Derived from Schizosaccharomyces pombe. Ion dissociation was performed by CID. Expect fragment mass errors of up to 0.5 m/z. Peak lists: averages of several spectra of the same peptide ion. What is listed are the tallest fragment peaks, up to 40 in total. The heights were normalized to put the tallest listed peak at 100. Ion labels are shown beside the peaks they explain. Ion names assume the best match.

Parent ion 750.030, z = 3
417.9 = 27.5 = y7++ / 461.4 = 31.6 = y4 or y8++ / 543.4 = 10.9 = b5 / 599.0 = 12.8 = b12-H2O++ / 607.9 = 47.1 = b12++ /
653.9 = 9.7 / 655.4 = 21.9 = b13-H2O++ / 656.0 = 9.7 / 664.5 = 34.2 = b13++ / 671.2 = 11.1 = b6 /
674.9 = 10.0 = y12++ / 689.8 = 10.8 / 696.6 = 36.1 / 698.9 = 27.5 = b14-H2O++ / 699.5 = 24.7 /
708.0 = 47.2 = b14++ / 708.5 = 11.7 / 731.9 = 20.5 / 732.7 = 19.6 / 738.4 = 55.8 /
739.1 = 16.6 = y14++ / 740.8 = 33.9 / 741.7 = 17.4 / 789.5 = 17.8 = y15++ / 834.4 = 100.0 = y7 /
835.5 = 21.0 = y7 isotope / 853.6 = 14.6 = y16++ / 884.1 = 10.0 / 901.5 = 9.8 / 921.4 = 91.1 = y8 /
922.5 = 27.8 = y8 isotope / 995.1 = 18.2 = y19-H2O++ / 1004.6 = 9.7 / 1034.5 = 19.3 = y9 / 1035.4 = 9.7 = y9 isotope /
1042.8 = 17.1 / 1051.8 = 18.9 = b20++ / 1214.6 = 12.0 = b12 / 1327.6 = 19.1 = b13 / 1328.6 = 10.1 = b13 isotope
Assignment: LQDSVQTGADQALSPEM[Oxidation]NTVK
Confidence: fairly confident
Modifications: oxidation on M17
Calculated monoisotopic mass: 2247.0689 Da
Source protein: Nucleoporin nup186 (nup186, P78847)
Species: Schizosaccharomyces pombe
Order not fixed by the main ion series: L1-V5, G8-A9, D10-A12, P15-V20